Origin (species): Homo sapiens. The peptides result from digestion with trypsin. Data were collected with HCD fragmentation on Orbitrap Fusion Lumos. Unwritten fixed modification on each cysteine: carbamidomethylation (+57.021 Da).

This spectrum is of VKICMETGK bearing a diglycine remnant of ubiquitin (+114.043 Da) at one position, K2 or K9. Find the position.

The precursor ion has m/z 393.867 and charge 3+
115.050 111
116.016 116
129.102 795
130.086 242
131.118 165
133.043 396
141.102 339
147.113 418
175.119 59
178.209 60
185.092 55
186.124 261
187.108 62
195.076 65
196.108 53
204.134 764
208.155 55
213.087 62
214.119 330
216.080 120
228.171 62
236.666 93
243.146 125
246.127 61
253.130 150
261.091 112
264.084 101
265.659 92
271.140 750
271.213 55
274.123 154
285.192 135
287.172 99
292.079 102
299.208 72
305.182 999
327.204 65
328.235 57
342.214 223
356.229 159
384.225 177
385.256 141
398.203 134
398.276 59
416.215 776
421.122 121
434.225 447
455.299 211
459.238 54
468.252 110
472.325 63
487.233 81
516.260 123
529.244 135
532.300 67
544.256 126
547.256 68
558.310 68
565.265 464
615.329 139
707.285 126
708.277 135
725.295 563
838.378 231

Take y2 at 204.134, y3 at 305.182 and y6 at 725.295: this evidence fits K2 and not K9. The modification is on K2: VK(+114.04)ICMETGK.

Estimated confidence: 0.99
Peaks accounted for:
y3 305.182
y1-H2O 129.102
y4-H2O 416.215
y2 204.134
y6 725.295
y5 565.265
y4 434.225
y1 147.113
immonium C(cam) 133.043
y2-H2O 186.124
y1-NH3 130.086
y7 838.378
b2 342.214
b3 455.299
internal K(+114.04)I 356.229
internal IC 274.123
b4 615.329
y6-H2O 707.285
internal K(+114.04)IC 516.260
internal CME 421.122
internal ME 261.091
internal CM 292.079
internal CM-CO 264.084
y3-H2O 287.172
y5-H2O 547.256
y2-NH3 187.108
internal IC-CO 246.127
internal K(+114.04)I-CO 328.235